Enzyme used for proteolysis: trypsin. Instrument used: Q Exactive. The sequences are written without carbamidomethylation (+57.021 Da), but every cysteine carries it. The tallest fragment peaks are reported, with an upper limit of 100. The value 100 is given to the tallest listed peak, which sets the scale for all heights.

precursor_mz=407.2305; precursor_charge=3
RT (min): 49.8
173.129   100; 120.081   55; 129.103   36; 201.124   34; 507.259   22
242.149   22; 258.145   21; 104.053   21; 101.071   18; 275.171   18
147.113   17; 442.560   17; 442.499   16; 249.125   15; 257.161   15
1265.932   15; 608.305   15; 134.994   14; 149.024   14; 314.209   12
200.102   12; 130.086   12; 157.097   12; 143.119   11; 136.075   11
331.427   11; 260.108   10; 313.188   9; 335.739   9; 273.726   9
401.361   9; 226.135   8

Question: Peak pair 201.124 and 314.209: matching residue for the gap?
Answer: The spacing of 113.085 matches leucine or isoleucine (L/I), whose residue mass is 113.084.

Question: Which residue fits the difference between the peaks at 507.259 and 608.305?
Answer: Here the gap is 101.046, a match for threonine (T) with its residue mass of 101.048.

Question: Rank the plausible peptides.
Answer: SLIQAVTTMQK
Confidence in the match: 99%

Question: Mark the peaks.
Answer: [(101.07, "immonium Q"), (104.05, "immonium M"), (129.10, "y1-H2O"), (130.09, "y1-NH3"), (147.11, "y1"), (173.13, "a2"), (200.10, "QA internal"), (201.12, "b2"), (242.15, "IQ internal"), (257.16, "y2-H2O"), (258.15, "y2-NH3"), (260.11, "MQ internal"), (275.17, "y2"), (313.19, "IQA internal"), (314.21, "b3"), (507.26, "y4"), (608.31, "y5")]

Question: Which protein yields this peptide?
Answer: Flagellar biosynthesis protein FlhA (flhA, A0AA87TEL3, Treponema medium), residues 635 to 645.